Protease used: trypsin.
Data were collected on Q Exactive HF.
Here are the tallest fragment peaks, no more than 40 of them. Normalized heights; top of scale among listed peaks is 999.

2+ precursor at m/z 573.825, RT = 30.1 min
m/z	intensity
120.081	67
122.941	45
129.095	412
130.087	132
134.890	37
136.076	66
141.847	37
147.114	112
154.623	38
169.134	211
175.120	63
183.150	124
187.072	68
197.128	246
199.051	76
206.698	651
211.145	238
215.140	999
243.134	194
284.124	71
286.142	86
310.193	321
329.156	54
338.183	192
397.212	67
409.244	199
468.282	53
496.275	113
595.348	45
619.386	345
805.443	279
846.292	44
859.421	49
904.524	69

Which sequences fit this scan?
EIVGEPIVYK
Match probability: 99%
Runners-up: nothing close

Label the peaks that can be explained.
130.087,y1-NH3
136.076,Y immonium
147.114,y1
183.150,internal PI-CO
187.072,internal GE
211.145,internal PI
215.140,a2
243.134,b2
284.124,internal GEP
286.142,internal VGE
310.193,y5 2+
397.212,internal GEPI
409.244,y3
619.386,y5
805.443,y7
904.524,y8

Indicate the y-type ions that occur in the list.
y1, y3, y5, y7 and y8.

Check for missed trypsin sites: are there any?
It has none.

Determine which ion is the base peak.
Peak at m/z 215.140, assigned a2: the first 2 residues (EI), charge 1+, minus CO.

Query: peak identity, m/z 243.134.
The m/z 243.134 peak is b2, meaning the first 2 residues (EI), charge 1+.